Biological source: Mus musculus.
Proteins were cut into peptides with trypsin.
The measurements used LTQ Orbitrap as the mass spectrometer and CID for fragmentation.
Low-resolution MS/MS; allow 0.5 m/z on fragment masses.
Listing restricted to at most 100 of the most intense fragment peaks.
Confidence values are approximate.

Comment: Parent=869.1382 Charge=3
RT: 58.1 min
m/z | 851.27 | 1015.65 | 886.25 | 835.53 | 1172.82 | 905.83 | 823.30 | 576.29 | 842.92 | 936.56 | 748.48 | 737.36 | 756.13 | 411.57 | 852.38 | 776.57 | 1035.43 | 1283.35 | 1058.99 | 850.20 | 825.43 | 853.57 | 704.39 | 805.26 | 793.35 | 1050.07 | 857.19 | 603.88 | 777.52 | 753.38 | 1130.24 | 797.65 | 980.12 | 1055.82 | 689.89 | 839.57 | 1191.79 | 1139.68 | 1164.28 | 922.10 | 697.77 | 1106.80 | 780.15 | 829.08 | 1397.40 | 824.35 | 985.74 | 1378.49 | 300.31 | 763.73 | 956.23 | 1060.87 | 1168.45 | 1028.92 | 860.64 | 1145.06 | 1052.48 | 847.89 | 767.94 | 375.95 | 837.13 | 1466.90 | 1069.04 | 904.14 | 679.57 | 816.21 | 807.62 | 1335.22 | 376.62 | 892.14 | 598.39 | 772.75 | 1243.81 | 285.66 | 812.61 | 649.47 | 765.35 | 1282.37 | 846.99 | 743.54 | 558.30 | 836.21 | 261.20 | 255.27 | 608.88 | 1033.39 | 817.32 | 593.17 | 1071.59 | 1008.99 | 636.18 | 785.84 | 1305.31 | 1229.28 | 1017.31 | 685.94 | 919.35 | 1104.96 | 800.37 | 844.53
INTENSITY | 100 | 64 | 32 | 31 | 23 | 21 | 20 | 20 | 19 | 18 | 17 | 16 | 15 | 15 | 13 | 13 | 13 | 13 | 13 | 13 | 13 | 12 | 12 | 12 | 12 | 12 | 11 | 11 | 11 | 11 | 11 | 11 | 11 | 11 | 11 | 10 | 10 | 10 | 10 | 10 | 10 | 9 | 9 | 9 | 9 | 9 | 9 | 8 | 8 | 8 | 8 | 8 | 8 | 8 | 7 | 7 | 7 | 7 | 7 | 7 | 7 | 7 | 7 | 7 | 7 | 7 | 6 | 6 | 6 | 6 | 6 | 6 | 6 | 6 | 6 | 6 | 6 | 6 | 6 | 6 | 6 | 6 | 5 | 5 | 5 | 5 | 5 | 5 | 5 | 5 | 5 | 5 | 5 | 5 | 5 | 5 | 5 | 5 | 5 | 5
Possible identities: {"M(+15.99)LQM(+15.99)LVLPLIVSSLVTGMASLDNK": "99%"}
Monoisotopic mass: 2604.3941 Da; Precursor mass error: -0.5 ppm; Share of listed intensity explained: 28%; Bonds covered: 10 of 23; Source protein: Excitatory amino acid transporter 4 (Slc1a6, O35544); Protein's organism: Mus musculus; Observed mass: 2604.393 Da; Order not shown by the fragments: M1-L5, L7-L9, I10-S12, S13-L14, G17-M18, L21-K24
Peaks accounted for:
m/z 1015.65: b_19²⁺
m/z 886.25: b_16²⁺
m/z 835.53: y_8
m/z 905.83: b_17-H2O²⁺
m/z 576.29: y_5
m/z 936.56: y_9
m/z 748.48: b_6
m/z 1035.43: y_10
m/z 1058.99: b_20²⁺
m/z 1050.07: b_20-H2O²⁺
m/z 980.12: b_18²⁺
m/z 1164.28: b_22-H2O²⁺ or y_22-H2O²⁺
m/z 1106.80: b_21-H2O²⁺
m/z 767.94: y_15²⁺
m/z 649.47: b_5
m/z 558.30: y_5-H2O
m/z 1071.59: b_9
m/z 685.94: b_12²⁺
m/z 844.53: b_7-NH3